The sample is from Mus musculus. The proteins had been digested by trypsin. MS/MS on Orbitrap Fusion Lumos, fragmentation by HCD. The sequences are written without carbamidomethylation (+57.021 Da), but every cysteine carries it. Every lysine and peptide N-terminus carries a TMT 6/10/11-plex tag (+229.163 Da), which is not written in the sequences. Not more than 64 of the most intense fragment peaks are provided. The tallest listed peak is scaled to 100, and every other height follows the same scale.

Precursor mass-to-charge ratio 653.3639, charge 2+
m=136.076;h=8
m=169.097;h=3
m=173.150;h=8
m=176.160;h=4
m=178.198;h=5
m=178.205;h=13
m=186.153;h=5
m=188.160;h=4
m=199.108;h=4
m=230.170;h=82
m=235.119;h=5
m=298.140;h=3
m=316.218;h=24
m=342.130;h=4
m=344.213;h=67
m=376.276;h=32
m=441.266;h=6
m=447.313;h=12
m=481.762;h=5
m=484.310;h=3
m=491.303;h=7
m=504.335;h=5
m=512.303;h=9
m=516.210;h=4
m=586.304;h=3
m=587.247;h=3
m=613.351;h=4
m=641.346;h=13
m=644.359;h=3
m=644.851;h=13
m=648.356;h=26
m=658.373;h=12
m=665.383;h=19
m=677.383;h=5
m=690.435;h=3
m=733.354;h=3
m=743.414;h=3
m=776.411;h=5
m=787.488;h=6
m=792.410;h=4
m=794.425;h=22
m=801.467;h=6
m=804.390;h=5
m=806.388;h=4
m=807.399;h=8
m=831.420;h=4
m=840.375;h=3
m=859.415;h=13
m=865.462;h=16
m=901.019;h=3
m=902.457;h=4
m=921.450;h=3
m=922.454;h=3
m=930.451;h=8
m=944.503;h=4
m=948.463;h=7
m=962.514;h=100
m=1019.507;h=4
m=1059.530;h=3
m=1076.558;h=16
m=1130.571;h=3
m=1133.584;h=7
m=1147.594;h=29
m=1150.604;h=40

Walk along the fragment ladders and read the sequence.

For precursor m/z 653.3639 and charge 2+: neutral mass 1304.713 Da.

y series, C-terminal residue first, counted from water plus a proton (19.018):
y1 376.276: +357.258 = K(+229.16)
y2 447.313: +71.037 = A
y? 665.383: +218.070 = a gap, perhaps A + M(+15.99), or M + S
y? 794.425: +129.042 = E
y? 865.462: +71.037 = A
y? 962.514: +97.052 = P
Intact peptide (MH+) less the final y ion: 343.21 = N with the terminal +229.16

b ladder as read from the N-terminus, with a proton (1.007) as the base:
b1 344.213: +343.206 = N with the terminal +229.16
b2 441.266: +97.053 = P
b3 512.303: +71.037 = A
b4 641.346: +129.043 = E
b? 859.415: +218.069 = a gap, perhaps A + M(+15.99), or M + S
b? 930.451: +71.036 = A
(MH+ - H2O) less the final b ion: 357.26 = K(+229.16)

Combined: NPAE<218.069>AK. These steps give only the mass of each gap.

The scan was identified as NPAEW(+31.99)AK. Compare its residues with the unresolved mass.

218.069 = W(+31.99) (calculated 218.069)
Peptide mass: 1304.713 Da (calculated).

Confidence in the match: 0.90
Annotation:
mz,ion
169.097,int(PA)
230.170,cleaved tag
298.140,int(PAE)
316.218,a1+
344.213,b1+
376.276,y1+
441.266,b2+
447.313,y2+
481.762,y6++
484.310,a3+
512.303,b3+
516.210,int(PAEW(+31.99))
587.247,int(PAEW(+31.99)A)
613.351,a4+
641.346,b4+
644.359,parent-H2O++
644.851,parent-NH3++
648.356,y3-NH3+
665.383,y3+
776.411,y4-H2O+
794.425,y4+
831.420,a5+
859.415,b5+
865.462,y5+
902.457,a6+
930.451,b6+
944.503,y6-H2O+
962.514,y6+